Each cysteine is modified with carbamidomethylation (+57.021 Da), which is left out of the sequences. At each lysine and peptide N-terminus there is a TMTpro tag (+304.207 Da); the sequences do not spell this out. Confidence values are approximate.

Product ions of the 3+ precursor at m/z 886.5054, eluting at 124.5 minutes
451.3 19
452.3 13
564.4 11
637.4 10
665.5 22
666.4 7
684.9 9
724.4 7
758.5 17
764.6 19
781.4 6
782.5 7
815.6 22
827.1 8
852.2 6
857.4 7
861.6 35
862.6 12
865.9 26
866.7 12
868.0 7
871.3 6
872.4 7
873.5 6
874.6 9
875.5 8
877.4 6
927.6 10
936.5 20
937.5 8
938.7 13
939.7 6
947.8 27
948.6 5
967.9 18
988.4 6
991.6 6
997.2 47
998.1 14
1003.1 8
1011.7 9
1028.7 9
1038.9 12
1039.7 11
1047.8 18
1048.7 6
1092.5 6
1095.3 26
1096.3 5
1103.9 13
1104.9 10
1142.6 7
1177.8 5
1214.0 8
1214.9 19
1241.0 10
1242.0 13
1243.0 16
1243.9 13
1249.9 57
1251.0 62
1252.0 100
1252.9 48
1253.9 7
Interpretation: FQGSPDKFNTYVTLK (prob. 0.99)
Molecular formula: C105[13C]21H196N22[15N]6O33; Calculated mass: 2656.5046 Da; Intensity explained: 39%; Backbone bonds with an ion: 11 of 14; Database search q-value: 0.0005; Protein: Protein unc-13 homolog B (UNC13B, O14795); Location: 13-27; Species: Homo sapiens; Order taken from the database: F1-G3, P5-D6
Annotation:
| m/z | ion |
|---|---|
| 451.3 | y1 |
| 564.4 | y2 |
| 665.5 | y3 |
| 764.6 | y4 |
| 927.6 | y5 |
| 1028.7 | y6 |
| 1142.6 | y7 |
| 861.6 | y9^2 |
| 967.9 | y11^2 |
| 637.4 | b3 |
| 724.4 | b4 |
| 936.5 | b6 |
| 684.9 | b7^2 |
| 758.5 | b8^2 |
| 815.6 | b9^2 |
| 865.9 | b10^2 |
| 947.8 | b11^2 |
| 997.2 | b12^2 |
| 1047.8 | b13^2 |
| 938.7 | b11-H2O^2 |
| 1103.9 | y14^2 or b14^2 |
| 666.4 | y3 M+1 |
| 937.5 | b6 M+1 |

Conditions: Organism(s): Homo sapiens. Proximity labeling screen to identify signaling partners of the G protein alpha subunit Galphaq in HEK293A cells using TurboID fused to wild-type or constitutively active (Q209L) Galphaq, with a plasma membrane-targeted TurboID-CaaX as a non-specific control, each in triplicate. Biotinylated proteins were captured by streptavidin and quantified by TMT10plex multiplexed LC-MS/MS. Conditions of this sample: strain: HEK293A; material: cells; extract: streptavidin pulldown of biotinylated proteins; multiplexed conditions: Galphaq(Q209L)-TurboID, Galphaq(wild type)-TurboID, TurboID-CaaX control. The sample was digested using trypsin. Instrument: Orbitrap Fusion, CID. Low-resolution MS/MS; allow 0.5 m/z on fragment masses.